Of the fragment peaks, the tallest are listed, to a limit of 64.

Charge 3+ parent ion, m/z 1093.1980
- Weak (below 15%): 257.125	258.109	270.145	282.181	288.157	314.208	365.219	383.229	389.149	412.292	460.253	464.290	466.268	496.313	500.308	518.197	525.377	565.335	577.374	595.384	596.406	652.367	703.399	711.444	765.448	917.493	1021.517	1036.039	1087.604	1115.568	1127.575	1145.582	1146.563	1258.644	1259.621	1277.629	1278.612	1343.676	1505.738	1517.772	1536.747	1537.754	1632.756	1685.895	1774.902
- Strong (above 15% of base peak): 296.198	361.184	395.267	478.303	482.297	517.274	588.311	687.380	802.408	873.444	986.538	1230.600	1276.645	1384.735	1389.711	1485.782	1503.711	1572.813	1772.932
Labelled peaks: 361.184 [y3]; 460.253 [y4]; 517.274 [y5]; 588.311 [y6]; 687.380 [y7]; 802.408 [y8]; 873.444 [y9]; 986.538 [y10]; 1115.568 [y11]; 1230.600 [y12]; 1343.676 [y13]; 1503.711 [y14]; 1632.756 [y15]; 412.292 [b4]; 525.377 [b5]; 711.444 [b7]; 1145.582 [b11]; 1389.711 [b13]; 1517.772 [b14]; 282.181 [b3-NH3]; 395.267 [b4-NH3]; 1127.575 [b11-H2O]; 257.125 [int(QQ)]; 258.109 [int(QE)]; 389.149 [int(C[Carbamidomethyl]ID)]
Rank 1: KAVLLADMDSTMIQQEC[Carbamidomethyl]IDELADVAGVGER, probability 99%
Chemical formula: C136H229N37O50S3
Theoretical neutral mass: 3276.5676 Da
Matched intensity: 49%
Bond coverage: 19 of 29
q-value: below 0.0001
From protein: Phosphoserine phosphatase (Pden_0812, A1B080)
Protein positions: 76-105
Organism: Paracoccus denitrificans
Probable second peptide in the scan: LVTVSISTPEAAVVDLASGEVK [z=2] - 314.208 [b3]; 500.308 [b5]; 703.399 [y7]; 917.493 [y9]; 1087.604 [y11]; 1384.735 [y14]; 1485.782 [y15]; 1572.813 [y16]; 1685.895 [y17]; 1772.932 [y18]

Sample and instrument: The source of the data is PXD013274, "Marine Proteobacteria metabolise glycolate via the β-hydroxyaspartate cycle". Biological source: Paracoccus denitrificans PD1222. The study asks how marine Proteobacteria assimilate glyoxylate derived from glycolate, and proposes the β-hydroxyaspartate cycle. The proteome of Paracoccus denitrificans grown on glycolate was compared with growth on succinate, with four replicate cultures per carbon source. Cleavage enzyme: trypsin. MS used: Q Exactive.